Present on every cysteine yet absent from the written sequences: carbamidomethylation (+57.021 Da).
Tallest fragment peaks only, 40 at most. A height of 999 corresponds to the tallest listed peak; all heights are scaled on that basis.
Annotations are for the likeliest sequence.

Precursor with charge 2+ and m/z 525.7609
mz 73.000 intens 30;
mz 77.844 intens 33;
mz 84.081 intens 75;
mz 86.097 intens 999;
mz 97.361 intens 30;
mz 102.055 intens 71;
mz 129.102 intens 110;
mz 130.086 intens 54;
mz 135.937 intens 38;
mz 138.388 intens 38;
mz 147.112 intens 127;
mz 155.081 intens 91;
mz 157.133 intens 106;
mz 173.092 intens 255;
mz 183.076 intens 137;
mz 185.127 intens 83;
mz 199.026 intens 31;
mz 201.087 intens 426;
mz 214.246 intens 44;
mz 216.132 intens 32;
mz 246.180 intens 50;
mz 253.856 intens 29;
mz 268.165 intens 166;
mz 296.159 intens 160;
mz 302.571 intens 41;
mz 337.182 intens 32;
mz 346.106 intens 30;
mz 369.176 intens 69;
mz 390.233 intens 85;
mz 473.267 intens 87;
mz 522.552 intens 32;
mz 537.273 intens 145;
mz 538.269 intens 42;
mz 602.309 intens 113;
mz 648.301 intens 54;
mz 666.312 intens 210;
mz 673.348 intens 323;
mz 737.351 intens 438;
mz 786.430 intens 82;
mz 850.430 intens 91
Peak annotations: 147.112 (y1+) | 246.180 (y2+) | 390.233 (y4+) | 537.273 (y5+) | 666.312 (y6+) | 737.351 (y7+) | 369.176 (y7++) | 850.430 (y8+) | 201.087 (b2+) | 129.102 (y1-H2O+) | 130.086 (y1-NH3+) | 473.267 (y5-CH4SO+) | 602.309 (y6-CH4SO+) | 648.301 (y6-H2O+) | 673.348 (y7-CH4SO+) | 786.430 (y8-CH4SO+) | 183.076 (b2-H2O+) | 296.159 (b3-H2O+) | 102.055 (a1+) | 173.092 (a2+) | 157.133 (int(AI-CO)) | 185.127 (int(AI)) | 84.081 (K-NH3 immonium) | 86.097 (L/I immonium)
First choice: EAIAEM(+15.99)GSVK
Match confidence: 99%
Chemical formula: C43H75N11O17S
Calculated monoisotopic mass: 1049.5063 Da
Share of listed intensity explained: 85%
Backbone bonds with an ion: 7 of 9
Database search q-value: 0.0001
Protein: Small ribosomal subunit protein uS7 domain-containing protein (ASPBRDRAFT_72734, A0A1L9URN2)
Precursor neutral mass: 1049.507 Da
Order not shown by the fragments: E1-A2, G7-S8

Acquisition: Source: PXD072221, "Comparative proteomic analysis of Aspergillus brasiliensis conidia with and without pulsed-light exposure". Derived from Aspergillus brasiliensis CBS 101740. Proteins briefly migrated in SDS-PAGE, excised as a single band, cysteines alkylated, trypsin digested; label-free LC-MS/MS on a Q Exactive HF. Sample conditions: strain: CBS 101740; material: conidia; treatment: pulsed light; dose: 1.24 J/cm2. The proteins underwent trypsin digestion. These spectra were measured on Q Exactive HF.